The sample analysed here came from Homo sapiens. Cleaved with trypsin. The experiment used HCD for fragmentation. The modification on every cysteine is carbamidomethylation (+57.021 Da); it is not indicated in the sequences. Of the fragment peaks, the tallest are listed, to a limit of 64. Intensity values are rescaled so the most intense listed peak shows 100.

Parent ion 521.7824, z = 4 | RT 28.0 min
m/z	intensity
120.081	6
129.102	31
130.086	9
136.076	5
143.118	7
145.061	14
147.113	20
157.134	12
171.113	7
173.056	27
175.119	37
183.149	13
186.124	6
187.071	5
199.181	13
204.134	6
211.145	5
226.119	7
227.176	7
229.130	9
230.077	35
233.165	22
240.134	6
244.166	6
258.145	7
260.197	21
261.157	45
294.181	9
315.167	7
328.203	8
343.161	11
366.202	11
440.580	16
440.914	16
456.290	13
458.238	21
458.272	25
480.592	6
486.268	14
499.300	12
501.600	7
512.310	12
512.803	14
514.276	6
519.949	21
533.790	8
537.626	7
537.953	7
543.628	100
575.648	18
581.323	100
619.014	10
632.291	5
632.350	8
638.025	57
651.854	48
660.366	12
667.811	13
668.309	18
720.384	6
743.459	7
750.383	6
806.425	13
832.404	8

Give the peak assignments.
- y(1), 175.119
- y(5), 499.300
- y(6)++, 328.203
- y(10)++, 533.790
- y(12)++, 660.366
- y(12)+++, 440.580
- y(13)+++, 486.268
- y(14)+++, 519.949
- y(15)+++, 543.628
- y(16)+++, 581.323
- y(17)+++, 619.014
- y(18)+++, 638.025
- b(1), 173.056
- b(2), 230.077
- b(3), 343.161
- y(2)-NH3, 229.130
- y(12)-NH3++, 651.854
- y(13)-NH3++, 720.384
- y(15)-NH3++, 806.425
- a(1), 145.061
- a(3), 315.167
- int. GL-CO, 143.118
- int. GL, 171.113
- int. LL-CO, 199.181
- int. LL, 227.176
- y(12)+++ isotope, 440.914

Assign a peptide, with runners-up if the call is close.
(+43.01)-EGLLATHPRPGQERPGVAR - high, 99%

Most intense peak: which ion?
m/z 581.323 is y(16)+++: the last 16 residues (LATHPRPGQERPGVAR), charge 3+.